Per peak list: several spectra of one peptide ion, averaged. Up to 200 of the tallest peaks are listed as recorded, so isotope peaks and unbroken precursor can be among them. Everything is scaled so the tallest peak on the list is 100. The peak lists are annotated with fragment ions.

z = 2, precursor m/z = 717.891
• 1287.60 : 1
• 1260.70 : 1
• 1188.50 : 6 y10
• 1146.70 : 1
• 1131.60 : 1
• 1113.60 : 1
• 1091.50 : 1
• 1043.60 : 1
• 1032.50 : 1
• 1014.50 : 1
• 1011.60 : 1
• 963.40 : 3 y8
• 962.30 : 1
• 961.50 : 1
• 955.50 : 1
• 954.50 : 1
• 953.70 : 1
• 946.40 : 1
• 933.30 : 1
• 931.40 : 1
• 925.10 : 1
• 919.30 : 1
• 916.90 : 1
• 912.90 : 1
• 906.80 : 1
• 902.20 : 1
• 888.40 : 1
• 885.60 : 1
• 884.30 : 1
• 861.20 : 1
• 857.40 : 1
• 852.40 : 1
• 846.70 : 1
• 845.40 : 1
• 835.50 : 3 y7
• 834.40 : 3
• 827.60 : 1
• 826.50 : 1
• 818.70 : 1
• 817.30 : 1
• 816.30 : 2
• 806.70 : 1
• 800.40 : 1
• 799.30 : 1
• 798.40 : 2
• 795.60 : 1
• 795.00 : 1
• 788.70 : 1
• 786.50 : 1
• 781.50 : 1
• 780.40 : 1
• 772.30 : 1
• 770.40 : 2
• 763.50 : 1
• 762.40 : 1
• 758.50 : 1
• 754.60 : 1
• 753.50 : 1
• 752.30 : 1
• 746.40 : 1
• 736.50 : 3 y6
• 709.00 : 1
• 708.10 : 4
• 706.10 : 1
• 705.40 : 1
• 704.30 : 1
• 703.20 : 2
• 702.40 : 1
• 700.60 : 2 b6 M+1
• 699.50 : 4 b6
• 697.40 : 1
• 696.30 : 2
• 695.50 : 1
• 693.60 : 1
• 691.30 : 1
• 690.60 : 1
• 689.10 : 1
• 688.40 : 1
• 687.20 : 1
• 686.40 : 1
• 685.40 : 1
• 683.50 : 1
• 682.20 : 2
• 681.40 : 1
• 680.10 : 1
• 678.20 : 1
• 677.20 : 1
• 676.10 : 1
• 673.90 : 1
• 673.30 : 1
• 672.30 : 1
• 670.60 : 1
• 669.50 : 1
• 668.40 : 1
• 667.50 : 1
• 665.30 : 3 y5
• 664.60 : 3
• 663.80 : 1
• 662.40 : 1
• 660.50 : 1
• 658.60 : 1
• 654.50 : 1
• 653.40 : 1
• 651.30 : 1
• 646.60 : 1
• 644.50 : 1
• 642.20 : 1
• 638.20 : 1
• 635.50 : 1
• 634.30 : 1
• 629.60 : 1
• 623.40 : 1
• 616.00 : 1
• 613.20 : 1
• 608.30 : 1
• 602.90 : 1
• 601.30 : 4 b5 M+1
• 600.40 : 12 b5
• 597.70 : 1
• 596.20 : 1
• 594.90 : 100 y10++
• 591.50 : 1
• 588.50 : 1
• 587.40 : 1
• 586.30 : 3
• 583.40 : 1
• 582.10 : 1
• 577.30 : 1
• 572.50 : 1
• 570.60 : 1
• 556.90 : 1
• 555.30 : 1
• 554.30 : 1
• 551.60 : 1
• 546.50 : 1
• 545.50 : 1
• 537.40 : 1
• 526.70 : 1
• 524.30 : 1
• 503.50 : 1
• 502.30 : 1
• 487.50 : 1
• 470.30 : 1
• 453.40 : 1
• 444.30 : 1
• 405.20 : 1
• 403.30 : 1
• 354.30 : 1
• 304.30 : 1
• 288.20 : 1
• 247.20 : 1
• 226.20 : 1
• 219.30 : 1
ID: FVPQQVAYVVER
Match probability: 0.99
Formula: C67H103N17O18
Share of listed intensity explained: 60%
Bond coverage: 5 of 11
Species: Schizosaccharomyces pombe

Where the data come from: The sample was prepared from Schizosaccharomyces pombe. Fragmentation used: CID. Fragment m/z values are accurate only to about 0.5.